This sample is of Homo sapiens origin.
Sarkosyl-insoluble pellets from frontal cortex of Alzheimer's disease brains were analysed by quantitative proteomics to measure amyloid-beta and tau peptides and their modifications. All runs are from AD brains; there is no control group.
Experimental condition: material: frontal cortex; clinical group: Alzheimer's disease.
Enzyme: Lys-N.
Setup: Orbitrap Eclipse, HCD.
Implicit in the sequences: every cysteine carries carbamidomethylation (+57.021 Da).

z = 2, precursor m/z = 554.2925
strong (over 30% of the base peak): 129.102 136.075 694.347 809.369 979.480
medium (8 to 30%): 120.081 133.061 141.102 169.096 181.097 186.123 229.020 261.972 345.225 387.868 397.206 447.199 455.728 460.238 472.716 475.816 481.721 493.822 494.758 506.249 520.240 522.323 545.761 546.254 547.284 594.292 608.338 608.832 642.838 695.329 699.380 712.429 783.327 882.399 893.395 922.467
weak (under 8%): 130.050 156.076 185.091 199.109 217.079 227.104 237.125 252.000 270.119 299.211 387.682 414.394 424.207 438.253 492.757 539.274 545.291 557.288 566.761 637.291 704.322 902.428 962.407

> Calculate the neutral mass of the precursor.
1106.570 Da, from (m/z − 1.00728) × 2.

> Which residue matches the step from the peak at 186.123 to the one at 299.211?
Gap: 113.088 | Match: leucine or isoleucine (L/I) | Residue mass: 113.084

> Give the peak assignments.
120.081 is Imm-F, 169.096 is b2-NH3+, 186.123 is b2+, 299.211 is b3+, 345.225 is y3+, 397.206 is b4-NH3+, 460.238 is b8++, 545.291 is prec-H2O++, 547.284 is y5+, 694.347 is y6+, 809.369 is y7+, 902.428 is b8-NH3+, 922.467 is y8+, 979.480 is y9+

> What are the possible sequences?
KGLDFSDRIG (99%)